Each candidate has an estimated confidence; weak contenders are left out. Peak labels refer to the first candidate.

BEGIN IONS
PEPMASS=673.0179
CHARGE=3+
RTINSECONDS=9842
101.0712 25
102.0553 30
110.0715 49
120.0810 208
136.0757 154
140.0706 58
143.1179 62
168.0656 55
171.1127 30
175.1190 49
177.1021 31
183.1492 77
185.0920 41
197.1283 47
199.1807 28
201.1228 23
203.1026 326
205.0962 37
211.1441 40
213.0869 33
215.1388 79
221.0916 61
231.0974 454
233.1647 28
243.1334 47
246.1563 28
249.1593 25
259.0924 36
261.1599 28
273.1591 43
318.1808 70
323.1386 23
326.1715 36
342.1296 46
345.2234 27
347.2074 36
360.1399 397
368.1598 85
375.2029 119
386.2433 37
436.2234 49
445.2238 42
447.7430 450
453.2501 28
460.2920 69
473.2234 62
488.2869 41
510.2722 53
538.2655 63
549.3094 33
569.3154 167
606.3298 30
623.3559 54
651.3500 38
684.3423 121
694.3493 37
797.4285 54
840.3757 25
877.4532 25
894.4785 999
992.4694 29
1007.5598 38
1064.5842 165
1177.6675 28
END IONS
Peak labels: 175.1190 y1 +R, 246.1563 y2 +A, 345.2234 y3 +V, 569.3154 y5 +SH, 684.3423 y6 +D, 797.4285 y7 +L, 894.4785 y8 +P, 447.7430 y8++, 1007.5598 y9 +I, 1064.5842 y10 +G, 1177.6675 y11 +L, 231.0974 b2 +TE, 360.1399 b3 +E, 473.2234 b4 +I, 840.3757 b7 +YGF, 877.4532 y8-NH3, 213.0869 b2-H2O, 342.1296 b3-H2O, 992.4694 b9-H2O, 203.1026 a2, 143.1179 int(LG-CO), 171.1127 int(LG), 177.1021 int(GF-CO), 183.1492 int(IP-CO), 205.0962 int(GF), 211.1441 int(IP), 215.1388 int(EI-CO), 221.0916 int(YG), 233.1647 int(FL-CO), 243.1334 int(EI), 259.0924 int(EE), 261.1599 int(FL), 318.1808 int(GFL), 326.1715 int(PLD), 368.1598 int(YGF), 375.2029 int(GFLG), 102.0553 imm(E), 110.0715 imm(H), 120.0810 imm(F), 136.0757 imm(Y)
First choice: TEEIYGFLGIPLDSHVAR, probability 99%
Modified residues: none | Theoretical neutral mass: 2016.0316 Da | Share of listed intensity explained: 83% | Protein's organism: Homo sapiens | Measured neutral mass: 2016.032 Da

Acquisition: The sample analysed here came from Homo sapiens. Digestion enzyme: trypsin. MS2 fragmentation method: HCD.